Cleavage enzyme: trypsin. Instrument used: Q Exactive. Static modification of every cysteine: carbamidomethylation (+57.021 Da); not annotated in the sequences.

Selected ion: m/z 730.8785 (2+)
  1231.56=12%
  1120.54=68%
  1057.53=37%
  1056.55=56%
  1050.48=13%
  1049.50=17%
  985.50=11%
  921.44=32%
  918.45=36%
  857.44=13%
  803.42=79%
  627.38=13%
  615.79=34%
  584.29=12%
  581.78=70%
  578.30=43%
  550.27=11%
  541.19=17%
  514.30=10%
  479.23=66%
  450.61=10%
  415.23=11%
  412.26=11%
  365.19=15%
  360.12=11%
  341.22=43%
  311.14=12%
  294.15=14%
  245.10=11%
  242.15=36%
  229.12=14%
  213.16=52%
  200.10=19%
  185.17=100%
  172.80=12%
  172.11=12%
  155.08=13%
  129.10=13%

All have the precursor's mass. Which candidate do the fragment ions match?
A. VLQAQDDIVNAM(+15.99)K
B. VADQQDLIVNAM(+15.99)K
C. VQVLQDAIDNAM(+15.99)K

Option: A; peptide: VLQAQDDIVNAM(+15.99)K. Ion types: b and y; matched: 10 for A, 4 for B and 3 for C.

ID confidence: confident
Peak assignments:
  294.15 y2
  365.19 y3
  479.23 y4
  578.30 y5
  921.44 y8
  1049.50 y9
  1120.54 y10
  213.16 b2
  341.22 b3
  412.26 b4
  129.10 y1-H2O
  415.23 y4-CH4SO
  514.30 y5-CH4SO
  857.44 y8-CH4SO
  985.50 y9-CH4SO
  1231.56 y11-NH3
  615.79 y11-H2O++
  185.17 a2
  172.11 int QA-CO
  200.10 int QA
  229.12 int DI
  242.15 int LQ